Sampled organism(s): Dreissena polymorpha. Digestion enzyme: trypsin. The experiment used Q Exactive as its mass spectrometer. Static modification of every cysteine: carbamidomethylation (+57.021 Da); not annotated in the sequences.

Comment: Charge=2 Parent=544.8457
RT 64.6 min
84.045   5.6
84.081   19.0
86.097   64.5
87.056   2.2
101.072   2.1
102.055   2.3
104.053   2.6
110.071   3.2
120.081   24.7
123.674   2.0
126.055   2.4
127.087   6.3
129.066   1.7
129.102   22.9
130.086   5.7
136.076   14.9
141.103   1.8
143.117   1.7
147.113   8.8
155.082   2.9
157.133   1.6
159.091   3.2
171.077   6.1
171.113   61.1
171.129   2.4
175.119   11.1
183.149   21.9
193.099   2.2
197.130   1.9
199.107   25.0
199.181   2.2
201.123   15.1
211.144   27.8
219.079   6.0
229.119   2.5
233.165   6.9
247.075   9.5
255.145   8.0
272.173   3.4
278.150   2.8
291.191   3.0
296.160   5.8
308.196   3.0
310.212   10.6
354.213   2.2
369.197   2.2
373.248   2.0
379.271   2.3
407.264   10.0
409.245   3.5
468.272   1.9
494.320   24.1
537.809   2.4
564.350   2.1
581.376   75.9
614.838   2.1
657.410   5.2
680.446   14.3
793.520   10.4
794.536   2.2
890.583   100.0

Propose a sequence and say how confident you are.
1) TPPLVPLVPR 95%

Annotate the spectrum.
y8 890.58
y5 581.38
imm(L/I) 86.10
a2 171.11
int(PL) 211.14
b2 199.11
y9++ 494.32
int(PL-CO) 183.15
y6 680.45
y1 175.12
int(PLV) 310.21
int(PPLV) 407.26
y2-NH3 255.15
b3 296.16
b4 409.25
y2 272.17
y5++ 291.19
int(PPL) 308.20
b3-H2O 278.15
y3-NH3 354.21
y5-NH3 564.35
int(VP) 197.13

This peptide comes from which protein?
C1q domain-containing protein (DPMN_188223, A0A9D4DQW6), residues 110 to 119; number of other genes with the same peptide: 2.